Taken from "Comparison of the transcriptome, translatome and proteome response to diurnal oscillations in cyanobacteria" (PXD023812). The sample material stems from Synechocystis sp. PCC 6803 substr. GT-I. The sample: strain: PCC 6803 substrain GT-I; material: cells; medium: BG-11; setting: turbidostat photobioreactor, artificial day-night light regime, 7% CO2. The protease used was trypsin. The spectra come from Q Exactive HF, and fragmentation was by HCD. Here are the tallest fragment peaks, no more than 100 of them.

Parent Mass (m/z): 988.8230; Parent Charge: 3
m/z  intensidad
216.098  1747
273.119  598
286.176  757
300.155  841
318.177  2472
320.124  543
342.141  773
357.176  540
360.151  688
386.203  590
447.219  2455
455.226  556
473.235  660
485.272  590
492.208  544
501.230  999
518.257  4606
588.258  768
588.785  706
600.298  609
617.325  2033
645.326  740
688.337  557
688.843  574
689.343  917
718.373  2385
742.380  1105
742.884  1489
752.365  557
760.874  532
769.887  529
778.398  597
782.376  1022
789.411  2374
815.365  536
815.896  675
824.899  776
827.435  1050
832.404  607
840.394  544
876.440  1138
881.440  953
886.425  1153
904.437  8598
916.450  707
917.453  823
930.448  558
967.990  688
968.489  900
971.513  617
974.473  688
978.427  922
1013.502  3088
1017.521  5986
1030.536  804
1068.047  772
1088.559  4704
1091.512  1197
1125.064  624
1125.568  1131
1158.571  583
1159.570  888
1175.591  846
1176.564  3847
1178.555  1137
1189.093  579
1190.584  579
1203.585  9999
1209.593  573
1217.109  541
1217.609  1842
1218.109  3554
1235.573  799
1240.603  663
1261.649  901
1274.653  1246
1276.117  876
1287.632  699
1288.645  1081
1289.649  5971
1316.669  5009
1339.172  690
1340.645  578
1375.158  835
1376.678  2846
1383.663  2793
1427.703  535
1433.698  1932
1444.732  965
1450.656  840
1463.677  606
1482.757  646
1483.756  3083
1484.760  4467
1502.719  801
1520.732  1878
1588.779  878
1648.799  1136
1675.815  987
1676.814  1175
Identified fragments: 318.177: y3 +GNK; 447.219: y4 +E; 518.257: y5 +A; 617.325: y6 +V; 718.373: y7 +T; 789.411: y8 +A; 904.437: y9 +S[Formyl]; 1017.521: y10 +L; 1088.559: y11 +A; 1203.585: y12 +D; 1316.669: y13 +L; 1444.732: y14 +Q; 1588.779: y16 +GS; 1675.815: y17 +S; 1240.603: y24++; 1276.117: y25++ +A; 1383.663: y27++ +SQ; 286.176: b3 +VVS; 485.272: b5 +QA; 600.298: b6 +D; 827.435: b8 +AR; 1013.502: b10 +GE; 1176.564: b11 +Y; 588.785: b11++; 1289.649: b12 +L; 645.326: b12++; 1376.678: b13 +S; 688.843: b13++; 1433.698: b14 +G; 1520.732: b15 +S; 760.874: b15++; 1648.799: b16 +Q; 824.899: b16++; 881.440: b17++ +L; 974.473: b19++ +DA; 501.230: y5-NH3; 386.203: y8-H2O++; 886.425: y9-H2O; 1427.703: y14-NH3; 1375.158: y27-NH3++; 1502.719: b15-H2O; 815.896: b16-H2O++; 930.448: b18-NH3++; 1261.649: a12; 216.098: SQ internal; 273.119: GSQ internal; 300.155: LDA internal; 357.176: QLD internal; 360.151: SGSQ internal; 689.343: b13++ iso1; 1676.814: y17 iso1
Proposed sequence: VVSQADARGEYLSGSQLDALS[Formyl]ATVAEGNK
Confidence in the match: fairly high
Other candidates: -
PTMs: formylation on S21; Theoretical neutral mass: 2963.4472 Da; Share of listed intensity explained: 68%; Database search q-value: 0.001; Protein's organism: Synechocystis sp.; Observed mass: 2963.447 Da